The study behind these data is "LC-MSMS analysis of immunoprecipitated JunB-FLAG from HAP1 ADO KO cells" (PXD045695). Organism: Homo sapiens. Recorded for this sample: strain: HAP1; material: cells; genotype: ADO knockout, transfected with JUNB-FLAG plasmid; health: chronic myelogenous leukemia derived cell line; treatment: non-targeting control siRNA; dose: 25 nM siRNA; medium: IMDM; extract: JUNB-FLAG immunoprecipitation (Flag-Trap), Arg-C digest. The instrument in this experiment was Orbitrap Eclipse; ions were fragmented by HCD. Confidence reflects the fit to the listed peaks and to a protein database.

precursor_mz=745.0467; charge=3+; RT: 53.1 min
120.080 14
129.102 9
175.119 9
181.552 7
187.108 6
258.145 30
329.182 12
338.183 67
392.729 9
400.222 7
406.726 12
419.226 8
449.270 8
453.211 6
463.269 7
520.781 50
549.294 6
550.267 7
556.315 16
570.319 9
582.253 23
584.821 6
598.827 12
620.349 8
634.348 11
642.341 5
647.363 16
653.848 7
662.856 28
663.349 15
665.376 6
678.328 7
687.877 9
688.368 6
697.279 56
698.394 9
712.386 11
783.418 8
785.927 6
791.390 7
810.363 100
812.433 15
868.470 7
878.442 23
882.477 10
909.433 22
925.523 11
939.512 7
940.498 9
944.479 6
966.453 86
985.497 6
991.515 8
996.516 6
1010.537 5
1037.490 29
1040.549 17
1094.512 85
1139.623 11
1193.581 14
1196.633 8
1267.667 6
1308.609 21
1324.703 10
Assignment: SGLAAKHFIDVGAGVIDEDYR, probability 99%
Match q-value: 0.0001
From protein: Deoxyuridine 5'-triphosphate nucleotidohydrolase, mitochondrial (DUT, P33316)
Residues: 174-194
Measured neutral mass: 2232.118 Da
Residues whose order the peaks leave open: S1-L3, K6-H7
Annotated peaks: {"F immonium": 120.080, "y1": 175.119, "b3": 258.145, "b4": 329.182, "y2": 338.183, "b5": 400.222, "b8^2": 406.726, "y3": 453.211, "b9^2": 463.269, "b10^2": 520.781, "b11^2": 570.319, "y4": 582.253, "b12^2": 598.827, "b13^2": 634.348, "b7-18": 647.363, "b14-18^2": 653.848, "b14^2": 662.856, "b7": 665.376, "y5": 697.279, "b15^2": 712.386, "y6": 810.363, "b8": 812.433, "y7": 909.433, "b9": 925.523, "y17-17^2": 944.479, "y8": 966.453, "y9": 1037.490, "b10": 1040.549, "y10": 1094.512, "b11": 1139.623, "y11": 1193.581, "b12": 1196.633, "b13": 1267.667, "y12": 1308.609, "b14": 1324.703}